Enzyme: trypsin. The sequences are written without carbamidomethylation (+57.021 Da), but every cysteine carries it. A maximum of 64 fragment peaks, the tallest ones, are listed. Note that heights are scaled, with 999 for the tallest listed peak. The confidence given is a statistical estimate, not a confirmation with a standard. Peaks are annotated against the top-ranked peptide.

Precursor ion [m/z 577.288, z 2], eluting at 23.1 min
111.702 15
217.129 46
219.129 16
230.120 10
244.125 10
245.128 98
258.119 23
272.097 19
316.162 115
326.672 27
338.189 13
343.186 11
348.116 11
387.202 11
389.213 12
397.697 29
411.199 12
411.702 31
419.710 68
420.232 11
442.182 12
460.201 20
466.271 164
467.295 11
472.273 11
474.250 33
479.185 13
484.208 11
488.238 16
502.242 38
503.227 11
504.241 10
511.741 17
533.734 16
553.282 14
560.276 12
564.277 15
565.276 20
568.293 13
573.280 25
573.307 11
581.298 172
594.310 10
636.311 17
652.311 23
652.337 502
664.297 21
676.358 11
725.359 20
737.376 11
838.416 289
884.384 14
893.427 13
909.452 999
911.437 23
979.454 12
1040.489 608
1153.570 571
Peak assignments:
- 244.125: int. DK
- 245.128: b(2)
- 258.119: int. AW
- 316.162: b(3)
- 326.672: y(5)^2+
- 411.199: y(6)-17^2+
- 419.710: y(6)^2+
- 466.271: y(3)
- 474.250: a(4)
- 502.242: b(4)
- 511.741: y(8)-18^2+
- 564.277: y(4)-17
- 568.293: parent-18^2+
- 573.280: b(5)
- 581.298: y(4)
- 652.337: y(5)
- 838.416: y(6)
- 909.452: y(7)
- 979.454: b(8)
- 1040.489: y(8)
- 1153.570: parent
Top candidate: IMAWADKYR (99%)
Mods: none; Elemental formula: C53H80N14O13S; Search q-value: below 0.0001; Neutral mass: 1152.561 Da